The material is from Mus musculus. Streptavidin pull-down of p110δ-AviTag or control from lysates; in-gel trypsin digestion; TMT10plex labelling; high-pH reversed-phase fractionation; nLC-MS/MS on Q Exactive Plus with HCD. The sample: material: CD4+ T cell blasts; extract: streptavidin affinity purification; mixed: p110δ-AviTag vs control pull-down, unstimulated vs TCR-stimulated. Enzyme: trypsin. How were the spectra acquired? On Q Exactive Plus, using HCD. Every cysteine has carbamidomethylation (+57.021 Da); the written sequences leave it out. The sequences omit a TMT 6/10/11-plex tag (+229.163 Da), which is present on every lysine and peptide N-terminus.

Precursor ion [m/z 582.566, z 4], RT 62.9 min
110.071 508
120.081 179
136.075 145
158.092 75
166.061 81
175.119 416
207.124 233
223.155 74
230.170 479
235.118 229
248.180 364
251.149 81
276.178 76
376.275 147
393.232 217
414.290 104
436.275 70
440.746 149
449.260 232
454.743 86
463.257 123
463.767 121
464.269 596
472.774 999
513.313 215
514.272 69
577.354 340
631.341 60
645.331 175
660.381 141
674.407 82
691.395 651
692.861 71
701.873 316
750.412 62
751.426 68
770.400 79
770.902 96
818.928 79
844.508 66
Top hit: YAINPHLTEDQRFPQLR
Confidence: 0.99
Elemental formula: C102[13C]4H164N29[15N]O29
Theoretical neutral mass: 2326.2385 Da
Intensity explained: 79%
Fragment ions: y7++ 472.774, b4 691.395, b2 464.269, immonium H 110.071, cleaved tag 230.170, y1 175.119, b3 577.354, y11++ 701.873, PH-CO internal 207.124, PH internal 235.118, b1 393.232, y4 513.313, immonium F 120.081, y10++ 645.331, immonium Y 136.075, y5 660.381, b6++ 463.257, y12++ isotope 770.902, b6-NH3++ 454.743, HL internal 251.149, y12++ 770.400, y13++ 818.928, y1-NH3 158.092, HL-CO internal 223.155, a2 436.275